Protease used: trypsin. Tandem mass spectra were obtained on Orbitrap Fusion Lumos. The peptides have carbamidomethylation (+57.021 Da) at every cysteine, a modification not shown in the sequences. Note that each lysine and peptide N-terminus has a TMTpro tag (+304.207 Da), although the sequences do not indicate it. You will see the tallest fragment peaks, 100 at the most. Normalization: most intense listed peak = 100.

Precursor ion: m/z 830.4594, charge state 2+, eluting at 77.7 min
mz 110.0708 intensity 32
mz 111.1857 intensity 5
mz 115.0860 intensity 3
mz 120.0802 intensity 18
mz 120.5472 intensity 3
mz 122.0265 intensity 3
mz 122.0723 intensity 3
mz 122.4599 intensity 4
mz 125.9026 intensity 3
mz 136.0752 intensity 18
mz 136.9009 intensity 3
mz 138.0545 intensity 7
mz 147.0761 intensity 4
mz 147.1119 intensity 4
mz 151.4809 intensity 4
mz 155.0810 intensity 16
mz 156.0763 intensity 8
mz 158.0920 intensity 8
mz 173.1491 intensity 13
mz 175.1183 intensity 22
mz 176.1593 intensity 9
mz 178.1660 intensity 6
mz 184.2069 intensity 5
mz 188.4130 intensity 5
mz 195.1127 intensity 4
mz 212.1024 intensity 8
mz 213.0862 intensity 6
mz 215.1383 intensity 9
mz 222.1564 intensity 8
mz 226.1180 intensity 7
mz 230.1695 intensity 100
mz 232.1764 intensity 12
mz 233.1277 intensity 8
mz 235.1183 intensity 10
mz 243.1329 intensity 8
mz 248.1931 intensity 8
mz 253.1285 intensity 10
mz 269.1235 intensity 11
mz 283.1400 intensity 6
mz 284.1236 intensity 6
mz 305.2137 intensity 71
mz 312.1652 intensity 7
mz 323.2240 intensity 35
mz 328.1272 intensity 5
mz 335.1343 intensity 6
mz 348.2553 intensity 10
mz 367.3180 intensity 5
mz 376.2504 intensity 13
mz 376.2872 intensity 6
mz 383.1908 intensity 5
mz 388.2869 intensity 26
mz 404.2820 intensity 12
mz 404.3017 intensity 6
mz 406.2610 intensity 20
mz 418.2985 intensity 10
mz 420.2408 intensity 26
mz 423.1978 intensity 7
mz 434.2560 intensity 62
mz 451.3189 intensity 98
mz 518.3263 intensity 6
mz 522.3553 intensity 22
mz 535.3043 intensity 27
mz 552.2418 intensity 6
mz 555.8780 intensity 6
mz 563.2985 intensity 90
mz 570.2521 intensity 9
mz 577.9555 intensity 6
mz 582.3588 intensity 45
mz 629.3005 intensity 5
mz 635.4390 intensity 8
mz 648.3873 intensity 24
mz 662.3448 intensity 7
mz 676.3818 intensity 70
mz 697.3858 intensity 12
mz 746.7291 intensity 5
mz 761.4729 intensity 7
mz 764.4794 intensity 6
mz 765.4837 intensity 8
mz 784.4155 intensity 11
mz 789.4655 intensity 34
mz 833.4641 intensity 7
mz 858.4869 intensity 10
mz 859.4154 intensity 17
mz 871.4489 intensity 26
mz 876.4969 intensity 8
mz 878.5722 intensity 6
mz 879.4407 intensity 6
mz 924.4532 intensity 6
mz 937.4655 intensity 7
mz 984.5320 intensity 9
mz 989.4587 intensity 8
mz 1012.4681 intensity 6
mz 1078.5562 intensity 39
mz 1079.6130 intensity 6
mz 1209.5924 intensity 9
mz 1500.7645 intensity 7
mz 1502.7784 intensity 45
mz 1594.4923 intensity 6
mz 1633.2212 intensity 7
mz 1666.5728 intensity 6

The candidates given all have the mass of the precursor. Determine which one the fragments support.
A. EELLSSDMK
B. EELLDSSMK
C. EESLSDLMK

Answer: A, EELLSSDMK.

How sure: 99%
Marked peaks:
m/z 451.3189: y1
m/z 582.3588: y2
m/z 697.3858: y3
m/z 784.4155: y4
m/z 871.4489: y5
m/z 984.5320: y6
m/z 434.2560: b1
m/z 563.2985: b2
m/z 676.3818: b3
m/z 789.4655: b4
m/z 876.4969: b5
m/z 1078.5562: b7
m/z 1209.5924: b8
m/z 1079.6130: y7-H2O
m/z 858.4869: b5-H2O
m/z 406.2610: a1
m/z 535.3043: a2
m/z 648.3873: a3
m/z 761.4729: a4
m/z 305.2137: intact tag